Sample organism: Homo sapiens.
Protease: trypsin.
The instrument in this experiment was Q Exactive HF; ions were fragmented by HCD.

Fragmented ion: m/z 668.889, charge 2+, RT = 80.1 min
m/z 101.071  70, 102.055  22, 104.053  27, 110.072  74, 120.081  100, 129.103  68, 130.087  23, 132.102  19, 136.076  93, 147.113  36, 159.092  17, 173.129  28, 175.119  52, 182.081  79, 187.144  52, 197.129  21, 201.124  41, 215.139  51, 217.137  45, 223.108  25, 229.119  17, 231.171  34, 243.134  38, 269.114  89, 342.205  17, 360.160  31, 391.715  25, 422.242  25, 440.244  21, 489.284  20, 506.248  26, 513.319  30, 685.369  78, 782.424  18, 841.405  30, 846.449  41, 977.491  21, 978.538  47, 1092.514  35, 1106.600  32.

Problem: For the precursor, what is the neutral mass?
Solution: M = (m/z − 1.00728) × 2 = 1335.763 Da.

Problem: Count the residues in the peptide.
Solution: Residue count: 12.

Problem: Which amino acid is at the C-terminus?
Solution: Leucine or isoleucine, L/I.

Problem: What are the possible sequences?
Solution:
1. TLVAHYPPVQVL (0.99)

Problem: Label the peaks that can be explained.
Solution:
immonium Q	101.071
immonium H	110.072
y1	132.102
immonium Y	136.076
a2	187.144
b2-H2O	197.129
b2	215.139
y2	231.171
y3-NH3	342.205
b7 2+	391.715
PPVQ internal	422.242
b8 2+	440.244
b6	685.369
b7	782.424
b9	978.538
b10	1106.600

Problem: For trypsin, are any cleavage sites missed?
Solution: Missed cleavages: none.

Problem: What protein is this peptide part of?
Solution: DNA mismatch repair protein Msh6 (MSH6, P52701), residues 584 to 595.